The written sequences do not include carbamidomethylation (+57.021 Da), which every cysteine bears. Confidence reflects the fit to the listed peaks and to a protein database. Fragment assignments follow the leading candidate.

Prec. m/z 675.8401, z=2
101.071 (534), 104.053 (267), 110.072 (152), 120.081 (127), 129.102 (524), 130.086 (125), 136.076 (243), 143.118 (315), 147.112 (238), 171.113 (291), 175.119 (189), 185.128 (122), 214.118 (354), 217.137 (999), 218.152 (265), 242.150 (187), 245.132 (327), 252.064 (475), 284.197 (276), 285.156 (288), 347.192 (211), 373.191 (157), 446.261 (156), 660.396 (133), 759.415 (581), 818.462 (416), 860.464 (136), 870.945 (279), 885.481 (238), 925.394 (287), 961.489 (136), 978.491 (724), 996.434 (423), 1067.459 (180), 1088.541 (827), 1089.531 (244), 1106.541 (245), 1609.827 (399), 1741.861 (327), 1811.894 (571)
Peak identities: 147.112 = y1 +K, 218.152 = y2 +A, 347.192 = y3 +E, 446.261 = y4 +V, 660.396 = y6 +TL, 818.462 = y8 +GT, 978.491 = y9 +C, 1106.541 = y10 +Q, 245.132 = b2 +ML, 373.191 = b3 +Q, 129.102 = y1-H2O, 130.086 = y1-NH3, 1088.541 = y10-H2O, 1089.531 = y10-NH3, 217.137 = a2, 242.150 = internal-LQ, 101.071 = immonium Q, 104.053 = immonium M
Leading candidate: MLQCGTTLVEAK
Conf.: confident
PTMs: only the fixed ones | Theoretical neutral mass: 1349.6683 Da | Error: -2.0 ppm | Explained intensity: 51% | Protein match: Probable imidazolonepropionase (amdhd1, A7RX26) | Taxon: Nematostella vectensis | Measured neutral mass: 1349.666 Da

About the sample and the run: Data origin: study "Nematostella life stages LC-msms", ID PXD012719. This one is from Nematostella vectensis. Digestion: trypsin. The spectra were recorded on Q Exactive. The peak lists were processed by MaxQuant, which moves fragments of known charge to their 1+ m/z.